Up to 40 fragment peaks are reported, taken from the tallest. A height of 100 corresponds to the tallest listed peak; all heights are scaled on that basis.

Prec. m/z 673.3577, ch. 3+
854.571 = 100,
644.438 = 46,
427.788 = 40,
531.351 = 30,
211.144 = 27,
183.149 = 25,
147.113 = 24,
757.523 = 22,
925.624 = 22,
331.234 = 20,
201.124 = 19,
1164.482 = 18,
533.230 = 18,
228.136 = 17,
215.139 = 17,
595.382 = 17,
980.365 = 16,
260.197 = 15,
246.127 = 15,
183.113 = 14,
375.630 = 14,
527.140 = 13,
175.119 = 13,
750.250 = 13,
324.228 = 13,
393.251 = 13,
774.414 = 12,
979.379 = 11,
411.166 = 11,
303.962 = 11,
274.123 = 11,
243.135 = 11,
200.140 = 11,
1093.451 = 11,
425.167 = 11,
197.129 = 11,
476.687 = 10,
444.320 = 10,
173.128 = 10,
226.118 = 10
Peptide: INQDPQVM[Oxidation]LAPLISIALK with a calcium ion in place of two protons (+37.947 Da); the site is not settled - moderate; INQDP[Oxidation]QVMLAPLISIALK and a calcium ion in place of two protons (+37.947 Da), position not fixed by the fragments - very weak
The peaks do not settle the modification site.
Organism: Mus musculus | Precursor neutral mass: 2017.051 Da
Fragment ions (first sequence): 147.113 y(1), 173.128 IS-28 internal, 183.113 IS-18 internal, 183.149 PL-28 internal, 200.140 a(2), 201.124 IS internal, 211.144 PL internal, 226.118 PQ internal, 228.136 b(2), 260.197 y(2), 324.228 PLI internal, 331.234 y(3), 427.788 y(8)^2, 444.320 y(4), 531.351 y(5), 595.382 PLISIA internal, 644.438 y(6), 757.523 y(7), 854.571 y(8), 925.624 y(9), 980.365 b(8), 1093.451 b(9), 1164.482 b(10)

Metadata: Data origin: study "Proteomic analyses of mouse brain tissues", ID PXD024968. Species sampled: Mus musculus. enzyme=trypsin. Acquisition details: instrument Q Exactive HF, fragmentation HCD.